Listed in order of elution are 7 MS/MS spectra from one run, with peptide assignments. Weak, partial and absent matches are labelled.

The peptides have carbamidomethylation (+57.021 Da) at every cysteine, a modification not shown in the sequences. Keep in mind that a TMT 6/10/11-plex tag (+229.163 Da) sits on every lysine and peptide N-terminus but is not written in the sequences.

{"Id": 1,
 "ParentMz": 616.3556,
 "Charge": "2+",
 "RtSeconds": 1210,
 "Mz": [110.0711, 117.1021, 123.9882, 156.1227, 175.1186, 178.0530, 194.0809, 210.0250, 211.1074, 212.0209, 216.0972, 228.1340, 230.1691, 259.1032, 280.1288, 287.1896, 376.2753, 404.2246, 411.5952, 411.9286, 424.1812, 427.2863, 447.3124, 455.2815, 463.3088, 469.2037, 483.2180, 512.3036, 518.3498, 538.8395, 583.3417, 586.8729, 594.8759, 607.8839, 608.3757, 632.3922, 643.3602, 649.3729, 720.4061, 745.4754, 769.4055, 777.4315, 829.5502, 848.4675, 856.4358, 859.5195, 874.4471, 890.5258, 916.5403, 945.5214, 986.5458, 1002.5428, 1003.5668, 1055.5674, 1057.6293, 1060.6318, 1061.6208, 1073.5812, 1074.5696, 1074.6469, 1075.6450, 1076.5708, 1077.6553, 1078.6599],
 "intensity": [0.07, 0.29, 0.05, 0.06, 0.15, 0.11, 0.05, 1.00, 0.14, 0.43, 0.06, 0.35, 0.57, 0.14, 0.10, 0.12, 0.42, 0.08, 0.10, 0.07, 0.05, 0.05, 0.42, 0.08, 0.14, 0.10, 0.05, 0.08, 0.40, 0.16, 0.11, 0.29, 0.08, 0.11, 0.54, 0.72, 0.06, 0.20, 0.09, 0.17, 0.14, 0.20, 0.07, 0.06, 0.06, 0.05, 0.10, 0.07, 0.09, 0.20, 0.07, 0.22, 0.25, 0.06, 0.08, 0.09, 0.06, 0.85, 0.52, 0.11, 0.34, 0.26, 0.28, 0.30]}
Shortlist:
1. GPQESQK - 70%
2. GPQEQSK - 15%
These differ by one swap of neighbours.
Fragment matches (first sequence): cleaved tag = 230.17 | b1 = 287.19 | y1 = 376.28 | b3 = 512.30 | y4 = 720.41 | y5 = 848.47 | b6 = 856.44 | y6 = 945.52

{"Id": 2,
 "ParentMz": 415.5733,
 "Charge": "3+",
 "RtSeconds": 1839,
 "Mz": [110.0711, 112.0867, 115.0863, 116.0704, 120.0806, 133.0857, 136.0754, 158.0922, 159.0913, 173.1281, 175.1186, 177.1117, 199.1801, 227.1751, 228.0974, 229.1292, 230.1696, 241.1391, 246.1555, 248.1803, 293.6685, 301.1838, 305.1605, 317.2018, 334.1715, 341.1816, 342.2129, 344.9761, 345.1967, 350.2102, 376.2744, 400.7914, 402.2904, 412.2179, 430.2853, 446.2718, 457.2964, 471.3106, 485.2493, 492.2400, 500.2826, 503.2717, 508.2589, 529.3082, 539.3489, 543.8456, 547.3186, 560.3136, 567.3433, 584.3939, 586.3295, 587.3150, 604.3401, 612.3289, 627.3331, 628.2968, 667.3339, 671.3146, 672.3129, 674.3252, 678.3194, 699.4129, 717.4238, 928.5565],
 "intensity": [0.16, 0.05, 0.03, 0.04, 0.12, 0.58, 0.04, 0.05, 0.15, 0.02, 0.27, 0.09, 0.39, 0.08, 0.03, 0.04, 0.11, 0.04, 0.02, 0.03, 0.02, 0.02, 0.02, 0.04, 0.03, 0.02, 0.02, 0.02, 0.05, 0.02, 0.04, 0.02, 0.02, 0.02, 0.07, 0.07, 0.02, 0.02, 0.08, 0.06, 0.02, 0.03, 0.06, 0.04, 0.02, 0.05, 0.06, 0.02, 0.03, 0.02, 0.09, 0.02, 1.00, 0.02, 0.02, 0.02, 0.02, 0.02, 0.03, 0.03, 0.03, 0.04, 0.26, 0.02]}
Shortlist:
1. RNELWAAR - 90%
Modified residues: only the fixed ones
Molecular formula: C52[13C]4H90N17[15N]O14
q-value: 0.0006
From protein: Probable D-lactate dehydrogenase, mitochondrial (Ldhd, Q7TNG8)
Fragment matches: R-NH3 immonium = 112.09 | y1-NH3 = 158.09 | W immonium = 159.09 | y1 = 175.12 | y2-NH3 = 229.13 | cleaved tag = 230.17 | y2 = 246.16 | b6++ = 500.28 | y4 = 503.27 | b3-NH3 = 612.33

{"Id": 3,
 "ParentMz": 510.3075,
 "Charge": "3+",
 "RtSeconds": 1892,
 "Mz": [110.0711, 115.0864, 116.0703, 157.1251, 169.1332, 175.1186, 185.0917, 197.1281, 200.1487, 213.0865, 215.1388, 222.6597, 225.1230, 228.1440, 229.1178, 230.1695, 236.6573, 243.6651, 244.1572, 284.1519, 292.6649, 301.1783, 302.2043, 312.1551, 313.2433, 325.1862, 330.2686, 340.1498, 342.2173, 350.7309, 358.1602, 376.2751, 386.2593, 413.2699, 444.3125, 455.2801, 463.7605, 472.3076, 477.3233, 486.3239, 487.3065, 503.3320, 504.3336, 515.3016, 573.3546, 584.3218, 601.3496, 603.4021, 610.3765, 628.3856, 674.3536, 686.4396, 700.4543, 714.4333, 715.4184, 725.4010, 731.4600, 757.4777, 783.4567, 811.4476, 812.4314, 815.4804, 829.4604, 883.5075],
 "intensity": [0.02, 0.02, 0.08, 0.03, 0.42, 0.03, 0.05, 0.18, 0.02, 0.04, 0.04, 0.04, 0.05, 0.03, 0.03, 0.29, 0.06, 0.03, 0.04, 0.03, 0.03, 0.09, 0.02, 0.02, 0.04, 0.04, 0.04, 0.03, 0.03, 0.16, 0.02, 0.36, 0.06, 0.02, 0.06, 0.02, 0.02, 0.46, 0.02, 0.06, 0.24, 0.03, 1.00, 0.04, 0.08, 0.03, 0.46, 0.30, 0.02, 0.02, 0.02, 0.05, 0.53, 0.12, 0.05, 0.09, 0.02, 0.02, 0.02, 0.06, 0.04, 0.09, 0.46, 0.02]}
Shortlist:
1. NTPMRPLNK - 50%
Fragment matches: cleaved tag = 230.17 | y3++ = 302.20 | internal PLN = 325.19 | y4-NH3++ = 342.22 | y4++ = 350.73 | y1 = 376.28 | b6++ = 463.76 | y2-H2O = 472.31 | y3 = 603.40 | y4 = 700.45 | b5-H2O = 811.45 | b5-NH3 = 812.43 | b5 = 829.46

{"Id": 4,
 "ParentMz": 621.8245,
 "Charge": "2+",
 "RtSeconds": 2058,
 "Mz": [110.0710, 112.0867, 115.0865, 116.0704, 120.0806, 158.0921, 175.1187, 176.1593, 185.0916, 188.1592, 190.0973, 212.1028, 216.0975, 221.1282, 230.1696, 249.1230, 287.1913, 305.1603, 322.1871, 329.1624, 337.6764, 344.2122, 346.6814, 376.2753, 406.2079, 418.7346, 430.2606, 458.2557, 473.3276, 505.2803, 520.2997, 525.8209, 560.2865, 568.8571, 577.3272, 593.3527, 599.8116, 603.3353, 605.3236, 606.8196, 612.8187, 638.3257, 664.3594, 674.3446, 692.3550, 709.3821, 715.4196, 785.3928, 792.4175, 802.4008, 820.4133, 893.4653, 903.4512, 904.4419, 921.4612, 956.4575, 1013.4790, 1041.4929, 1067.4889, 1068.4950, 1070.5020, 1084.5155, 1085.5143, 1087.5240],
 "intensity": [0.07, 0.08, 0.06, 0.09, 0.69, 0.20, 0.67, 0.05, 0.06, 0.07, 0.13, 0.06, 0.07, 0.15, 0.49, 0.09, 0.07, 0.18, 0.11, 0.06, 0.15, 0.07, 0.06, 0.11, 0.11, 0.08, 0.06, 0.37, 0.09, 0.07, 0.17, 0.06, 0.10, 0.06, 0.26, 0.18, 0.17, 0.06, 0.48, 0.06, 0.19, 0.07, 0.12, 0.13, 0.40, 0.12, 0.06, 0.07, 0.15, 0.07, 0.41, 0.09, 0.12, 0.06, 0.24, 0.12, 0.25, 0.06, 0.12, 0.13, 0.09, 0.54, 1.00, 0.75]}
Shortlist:
1. GGNFSQTFR - 99%
Modified residues: only the fixed ones
Molecular formula: C52[13C]4H84N15[15N]O16
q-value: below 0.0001
From protein: Alanine--glyoxylate aminotransferase 2, mitochondrial (Agxt2, Q3UEG6)
Fragment matches: R-NH3 immonium = 112.09 | F immonium = 120.08 | y1-NH3 = 158.09 | y1 = 175.12 | internal SQ = 216.10 | internal TF-CO = 221.13 | cleaved tag = 230.17 | internal TF = 249.12 | b1 = 287.19 | y2-NH3 = 305.16 | y2 = 322.19 | b2 = 344.21 | y3-NH3 = 406.21 | a3 = 430.26 | b3 = 458.26 | a4 = 577.33 | b4 = 605.32 | parent-H2O++ = 612.82 | y5 = 638.33 | a5 = 664.36 | b5-H2O = 674.34 | b5 = 692.36 | y6 = 785.39 | a6 = 792.42 | b6-H2O = 802.40 | b6 = 820.41 | a7 = 893.47 | b7-H2O = 903.45 | b7-NH3 = 904.44 | b7 = 921.46 | y8 = 956.46

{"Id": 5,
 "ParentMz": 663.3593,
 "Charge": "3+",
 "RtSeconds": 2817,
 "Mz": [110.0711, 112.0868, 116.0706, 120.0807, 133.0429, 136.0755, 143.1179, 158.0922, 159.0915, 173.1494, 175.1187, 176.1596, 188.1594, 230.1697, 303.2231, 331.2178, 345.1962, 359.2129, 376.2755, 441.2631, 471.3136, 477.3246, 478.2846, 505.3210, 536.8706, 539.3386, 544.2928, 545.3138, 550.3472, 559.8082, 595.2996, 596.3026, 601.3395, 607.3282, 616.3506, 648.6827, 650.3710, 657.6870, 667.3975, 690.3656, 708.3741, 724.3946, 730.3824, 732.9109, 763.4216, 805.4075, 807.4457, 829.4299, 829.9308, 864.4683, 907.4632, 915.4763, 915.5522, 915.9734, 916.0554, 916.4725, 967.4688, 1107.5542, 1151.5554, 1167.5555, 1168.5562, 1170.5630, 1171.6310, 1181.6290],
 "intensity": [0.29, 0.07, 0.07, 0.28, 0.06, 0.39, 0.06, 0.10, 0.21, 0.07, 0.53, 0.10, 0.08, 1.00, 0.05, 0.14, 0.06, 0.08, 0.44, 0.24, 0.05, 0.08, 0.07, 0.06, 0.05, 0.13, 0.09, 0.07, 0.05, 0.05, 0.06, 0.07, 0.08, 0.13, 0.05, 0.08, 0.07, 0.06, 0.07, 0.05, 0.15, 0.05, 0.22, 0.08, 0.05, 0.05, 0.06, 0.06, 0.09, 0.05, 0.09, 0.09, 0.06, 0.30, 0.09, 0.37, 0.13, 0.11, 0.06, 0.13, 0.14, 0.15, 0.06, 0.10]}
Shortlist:
1. TFETVGQDKWYR - 99%
Modified residues: only the fixed ones
Molecular formula: C86[13C]8H140N20[15N]2O25
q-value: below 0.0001
From protein: Medium-chain acyl-CoA ligase ACSF2, mitochondrial (Acsf2, Q8VCW8)
Fragment matches: R-NH3 immonium = 112.09 | F immonium = 120.08 | Y immonium = 136.08 | y1-NH3 = 158.09 | W immonium = 159.09 | y1 = 175.12 | cleaved tag = 230.17 | a1 = 303.22 | b1 = 331.22 | y4++ = 441.26 | b2 = 478.28 | b3 = 607.33 | parent-NH3+++ = 657.69 | b4-H2O = 690.37 | b4 = 708.37 | b9-NH3++ = 724.39 | b9++ = 732.91 | b5 = 807.45 | y11++ = 829.43 | y11++ 13C = 829.93 | b6 = 864.47 | b8 = 1107.55 | y7 = 1181.63

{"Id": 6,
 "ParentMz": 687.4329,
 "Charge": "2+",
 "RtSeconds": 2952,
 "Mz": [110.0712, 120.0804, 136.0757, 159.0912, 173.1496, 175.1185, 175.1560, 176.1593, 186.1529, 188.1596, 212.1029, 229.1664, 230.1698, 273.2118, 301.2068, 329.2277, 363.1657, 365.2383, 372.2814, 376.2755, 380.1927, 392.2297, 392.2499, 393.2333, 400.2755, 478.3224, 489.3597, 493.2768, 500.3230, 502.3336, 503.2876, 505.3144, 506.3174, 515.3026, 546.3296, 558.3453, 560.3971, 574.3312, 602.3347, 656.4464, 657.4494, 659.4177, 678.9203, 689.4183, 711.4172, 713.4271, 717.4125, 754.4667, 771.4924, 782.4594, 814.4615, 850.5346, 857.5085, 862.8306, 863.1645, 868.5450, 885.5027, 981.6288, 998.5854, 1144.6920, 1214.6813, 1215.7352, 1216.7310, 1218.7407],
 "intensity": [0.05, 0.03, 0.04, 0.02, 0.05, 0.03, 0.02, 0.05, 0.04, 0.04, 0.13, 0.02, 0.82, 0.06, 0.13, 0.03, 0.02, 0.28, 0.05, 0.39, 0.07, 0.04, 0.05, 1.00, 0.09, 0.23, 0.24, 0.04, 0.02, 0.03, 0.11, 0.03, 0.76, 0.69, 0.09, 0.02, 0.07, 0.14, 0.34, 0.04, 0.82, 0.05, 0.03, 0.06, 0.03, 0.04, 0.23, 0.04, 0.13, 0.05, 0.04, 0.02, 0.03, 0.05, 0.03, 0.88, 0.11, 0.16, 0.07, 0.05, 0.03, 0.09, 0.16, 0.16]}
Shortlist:
1. YLPNPALK - 99%
Modified residues: only the fixed ones
Molecular formula: C60[13C]8H110N12[15N]2O15
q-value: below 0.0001
From protein: Cytochrome P450 1A2 (Cyp1a2, P00186)
Fragment matches: Y immonium = 136.08 | internal PN = 212.10 | cleaved tag = 230.17 | y4++ = 329.23 | a1 = 365.24 | y1 = 376.28 | internal PNPA = 380.19 | b1 = 393.23 | a2 = 478.32 | y2 = 489.36 | internal PNPAL = 493.28 | b2 = 506.32 | y3 = 560.40 | y4 = 657.45 | parent-NH3++ = 678.92 | a4 = 689.42 | b4 = 717.41 | y5-NH3 = 754.47 | y5 = 771.49 | b5 = 814.46 | a6 = 857.51 | y6 = 868.55 | b6 = 885.50 | y7 = 981.63 | b7 = 998.59

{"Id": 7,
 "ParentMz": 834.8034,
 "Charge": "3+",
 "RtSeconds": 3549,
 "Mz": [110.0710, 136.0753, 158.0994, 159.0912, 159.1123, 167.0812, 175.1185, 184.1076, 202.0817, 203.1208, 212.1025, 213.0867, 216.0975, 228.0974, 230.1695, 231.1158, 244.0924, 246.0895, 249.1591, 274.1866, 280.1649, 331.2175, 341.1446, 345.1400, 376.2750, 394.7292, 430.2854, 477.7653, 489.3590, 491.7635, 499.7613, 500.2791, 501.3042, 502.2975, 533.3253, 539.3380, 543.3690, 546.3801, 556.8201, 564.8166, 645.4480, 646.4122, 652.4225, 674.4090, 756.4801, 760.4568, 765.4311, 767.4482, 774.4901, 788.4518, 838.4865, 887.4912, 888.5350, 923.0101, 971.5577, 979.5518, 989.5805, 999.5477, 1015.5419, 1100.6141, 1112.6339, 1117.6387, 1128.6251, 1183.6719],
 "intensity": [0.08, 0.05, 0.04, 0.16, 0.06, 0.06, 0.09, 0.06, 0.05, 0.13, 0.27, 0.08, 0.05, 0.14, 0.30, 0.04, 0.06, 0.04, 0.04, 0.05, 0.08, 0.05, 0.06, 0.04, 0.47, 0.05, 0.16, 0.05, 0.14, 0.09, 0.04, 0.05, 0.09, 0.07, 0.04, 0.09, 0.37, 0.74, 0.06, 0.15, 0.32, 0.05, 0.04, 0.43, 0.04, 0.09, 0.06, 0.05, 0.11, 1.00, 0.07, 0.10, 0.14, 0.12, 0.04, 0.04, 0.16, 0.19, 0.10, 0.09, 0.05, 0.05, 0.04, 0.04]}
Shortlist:
1. TVLMNP(+15.99)NIASVQTNEVGLK - 99%
Modified residues: oxidation on P6
Molecular formula: C103[13C]8H190N26[15N]2O34S
From protein: Carbamoyl-phosphate synthase [ammonia], mitochondrial (Cps1, Q8C196)
Fragment matches: internal TN = 216.10 | internal NP(+15.99) = 228.10 | cleaved tag = 230.17 | internal NE = 244.09 | internal MN = 246.09 | b1 = 331.22 | internal TNE = 345.14 | y1 = 376.28 | b2 = 430.29 | y2 = 489.36 | b3 = 543.37 | y3 = 546.38 | y4 = 645.45 | a4 = 646.41 | b4 = 674.41 | y5-H2O = 756.48 | a5 = 760.46 | y5 = 774.49 | b5 = 788.45 | y6 = 888.54 | y7 = 989.58 | b7 = 1015.54 | y8-NH3 = 1100.61 | y8 = 1117.64 | b8 = 1128.63

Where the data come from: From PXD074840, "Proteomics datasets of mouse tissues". The sample is from Mus musculus. The digestion used trypsin. Precursors were fragmented using HCD; instrument: Orbitrap Exploris 240.